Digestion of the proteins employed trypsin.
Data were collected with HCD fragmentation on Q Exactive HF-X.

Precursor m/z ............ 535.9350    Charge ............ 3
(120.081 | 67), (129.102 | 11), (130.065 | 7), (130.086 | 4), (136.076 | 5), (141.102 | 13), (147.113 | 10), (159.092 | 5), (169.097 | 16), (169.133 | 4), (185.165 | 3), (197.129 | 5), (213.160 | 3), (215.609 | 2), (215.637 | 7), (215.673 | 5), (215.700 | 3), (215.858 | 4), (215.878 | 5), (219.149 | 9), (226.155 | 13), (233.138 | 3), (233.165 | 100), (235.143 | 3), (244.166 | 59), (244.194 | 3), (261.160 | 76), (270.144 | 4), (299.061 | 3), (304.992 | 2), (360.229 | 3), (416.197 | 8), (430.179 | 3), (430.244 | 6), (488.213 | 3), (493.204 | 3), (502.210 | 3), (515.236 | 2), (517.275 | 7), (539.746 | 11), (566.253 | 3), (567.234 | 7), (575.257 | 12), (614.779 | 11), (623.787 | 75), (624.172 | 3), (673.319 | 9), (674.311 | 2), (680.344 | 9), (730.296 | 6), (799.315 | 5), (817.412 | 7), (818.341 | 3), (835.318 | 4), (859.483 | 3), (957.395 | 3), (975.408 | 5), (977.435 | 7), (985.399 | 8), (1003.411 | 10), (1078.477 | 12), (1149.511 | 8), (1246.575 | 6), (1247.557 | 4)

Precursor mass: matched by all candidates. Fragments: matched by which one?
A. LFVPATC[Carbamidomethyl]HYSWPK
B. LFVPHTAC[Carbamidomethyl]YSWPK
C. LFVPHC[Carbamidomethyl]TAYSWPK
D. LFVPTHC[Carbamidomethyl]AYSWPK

LFVPATC[Carbamidomethyl]HYSWPK, candidate A.

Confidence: very high, 99%
Ions assigned: {"120.08": "immonium F", "129.10": "y1-H2O+", "130.09": "y1-NH3+", "136.08": "immonium Y", "141.10": "int PA-CO", "147.11": "y1+", "159.09": "immonium W", "169.10": "int PA", "169.13": "int VP-CO", "197.13": "int VP", "226.16": "y2-H2O+", "233.17": "a2+", "244.17": "y2+", "261.16": "b2+", "270.14": "int PAT", "360.23": "b3+", "416.20": "y10+++", "430.24": "y3+", "517.28": "y4+", "539.75": "y8++", "566.25": "y9-H2O++", "567.23": "int PATC[Carbamidomethyl]H", "575.26": "y9++", "614.78": "y10-H2O++", "623.79": "y10++", "673.32": "y11++", "680.34": "y5+", "730.30": "int PATC[Carbamidomethyl]HY", "817.41": "y6+", "977.44": "y7+", "1078.48": "y8+", "1149.51": "y9+", "1246.58": "y10+"}